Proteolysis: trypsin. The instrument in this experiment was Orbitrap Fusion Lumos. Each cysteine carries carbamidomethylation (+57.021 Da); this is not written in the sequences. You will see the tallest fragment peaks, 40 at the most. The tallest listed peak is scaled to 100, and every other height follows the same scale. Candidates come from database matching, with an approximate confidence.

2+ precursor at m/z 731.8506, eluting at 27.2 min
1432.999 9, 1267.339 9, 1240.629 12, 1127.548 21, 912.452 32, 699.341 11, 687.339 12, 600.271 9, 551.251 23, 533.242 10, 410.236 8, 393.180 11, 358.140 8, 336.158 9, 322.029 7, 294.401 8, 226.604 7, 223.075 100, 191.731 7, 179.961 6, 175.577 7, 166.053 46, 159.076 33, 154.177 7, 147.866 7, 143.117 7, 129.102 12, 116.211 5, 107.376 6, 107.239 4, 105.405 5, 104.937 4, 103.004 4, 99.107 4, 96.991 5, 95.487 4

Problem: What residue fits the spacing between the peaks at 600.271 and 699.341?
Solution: The residue matching the gap of 99.070 is valine (V), residue mass 99.068.

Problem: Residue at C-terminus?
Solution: M (methionine).

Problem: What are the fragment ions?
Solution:
166.05: y1
223.08: y2
336.16: y3
393.18: y4
551.25: y6
600.27: b5
699.34: b6
912.45: b9
1127.55: b12
1240.63: b13
159.08: y2-CH4SO
533.24: y6-H2O

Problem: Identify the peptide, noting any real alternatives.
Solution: KNDNQVGGVGTGIGM[Oxidation] (99%)

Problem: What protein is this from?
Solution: TonB-dependent receptor (CTM58_07905, A0A2M8TVP5), residues 809 to 823; the same sequence is also encoded elsewhere (other genes: 13).

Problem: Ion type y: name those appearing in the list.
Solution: y1, y2, y3, y4 and y6.